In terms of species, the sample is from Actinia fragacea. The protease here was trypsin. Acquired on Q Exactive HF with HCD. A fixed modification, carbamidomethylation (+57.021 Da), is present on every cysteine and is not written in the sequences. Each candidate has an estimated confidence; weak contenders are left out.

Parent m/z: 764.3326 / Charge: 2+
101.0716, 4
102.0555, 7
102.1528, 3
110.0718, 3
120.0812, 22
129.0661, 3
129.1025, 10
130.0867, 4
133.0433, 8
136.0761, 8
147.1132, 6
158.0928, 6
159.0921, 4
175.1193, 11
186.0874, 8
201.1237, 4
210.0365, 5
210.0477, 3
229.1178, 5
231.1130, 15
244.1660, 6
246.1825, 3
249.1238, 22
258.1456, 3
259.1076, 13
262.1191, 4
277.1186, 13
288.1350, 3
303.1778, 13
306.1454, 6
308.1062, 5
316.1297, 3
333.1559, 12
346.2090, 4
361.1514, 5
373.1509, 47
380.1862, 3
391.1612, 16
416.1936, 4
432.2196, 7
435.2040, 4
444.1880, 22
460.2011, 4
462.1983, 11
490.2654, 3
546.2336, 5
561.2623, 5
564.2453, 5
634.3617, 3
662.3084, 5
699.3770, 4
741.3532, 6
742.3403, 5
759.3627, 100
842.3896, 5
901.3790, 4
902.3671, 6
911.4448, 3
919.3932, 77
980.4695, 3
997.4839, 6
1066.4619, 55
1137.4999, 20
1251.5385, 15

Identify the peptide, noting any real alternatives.
EFNAFCPTEEQR 0.99

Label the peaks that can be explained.
- 175.1193: y1
- 303.1778: y2
- 432.2196: y3
- 561.2623: y4
- 662.3084: y5
- 759.3627: y6
- 380.1862: y6 2+
- 919.3932: y7
- 460.2011: y7 2+
- 1066.4619: y8
- 1137.4999: y9
- 1251.5385: y10
- 277.1186: b2
- 391.1612: b3
- 462.1983: b4
- 158.0928: y1-NH3
- 741.3532: y6-H2O
- 742.3403: y6-NH3
- 901.3790: y7-H2O
- 902.3671: y7-NH3
- 259.1076: b2-H2O
- 373.1509: b3-H2O
- 444.1880: b4-H2O
- 102.0555: a1
- 249.1238: a2
- 186.0874: internal-NA
- 262.1191: internal-FN
- 308.1062: internal-FC
- 333.1559: internal-FNA
- 101.0716: immonium Q
- 120.0812: immonium F
- 133.0433: immonium C(cam)

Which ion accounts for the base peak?
m/z 759.3627: y6, the last 6 residues (PTEEQR), charge 1+.

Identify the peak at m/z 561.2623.
It is y4 at m/z 561.2623: the last 4 residues (EEQR), charge 1+.

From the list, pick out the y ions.
y1, y2, y3, y4, y5, y6, y7, y8, y9 and y10.

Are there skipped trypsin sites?
It has none.